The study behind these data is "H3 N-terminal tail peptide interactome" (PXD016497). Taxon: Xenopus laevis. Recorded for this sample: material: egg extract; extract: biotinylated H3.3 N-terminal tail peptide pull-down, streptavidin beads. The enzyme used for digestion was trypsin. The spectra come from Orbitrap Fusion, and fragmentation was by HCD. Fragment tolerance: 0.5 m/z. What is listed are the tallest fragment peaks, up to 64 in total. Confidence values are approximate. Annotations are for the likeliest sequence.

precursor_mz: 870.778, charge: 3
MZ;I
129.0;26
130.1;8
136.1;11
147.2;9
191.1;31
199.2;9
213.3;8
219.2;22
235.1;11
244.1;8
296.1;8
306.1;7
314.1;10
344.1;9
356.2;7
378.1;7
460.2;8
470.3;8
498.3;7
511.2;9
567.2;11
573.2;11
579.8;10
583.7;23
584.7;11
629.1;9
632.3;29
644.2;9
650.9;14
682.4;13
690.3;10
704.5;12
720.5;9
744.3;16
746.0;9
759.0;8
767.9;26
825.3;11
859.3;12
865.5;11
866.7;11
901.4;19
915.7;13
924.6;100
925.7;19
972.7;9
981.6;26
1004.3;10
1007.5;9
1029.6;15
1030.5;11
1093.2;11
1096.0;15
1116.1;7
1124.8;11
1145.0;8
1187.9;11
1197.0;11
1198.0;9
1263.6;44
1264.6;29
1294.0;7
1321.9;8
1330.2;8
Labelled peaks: 147.2 -> y1 +K; 460.2 -> y4 +SLI; 573.2 -> y5 +L; 901.4 -> y8 +SQI; 1029.6 -> y9 +Q; 1263.6 -> y11 +PH; 767.9 -> y14²⁺ +GLT; 825.3 -> y15²⁺ +N[Deamidated]; 924.6 -> y17²⁺ +PT; 981.6 -> y18²⁺ +N; 1096.0 -> y20²⁺ +ND; 1124.8 -> y21²⁺ +G; 1197.0 -> y23²⁺ +SG; 219.2 -> b2 +AF; 306.1 -> b3 +S; 567.2 -> b12²⁺; 129.0 -> y1-H2O; 356.2 -> y3-NH3; 759.0 -> y14-H2O²⁺; 191.1 -> a2; 1030.5 -> y9+i; 1264.6 -> y11+i
Putative IDs:
1. AFSGGNDNPTN[Deamidated]GLTPHQSQILSLIK (prob. 0.95)
Mods: deamidation on N11
Calculated monoisotopic mass: 2609.3085 Da
Matched intensity: 51%
Cleavages seen: 15 of 24
Species: Xenopus laevis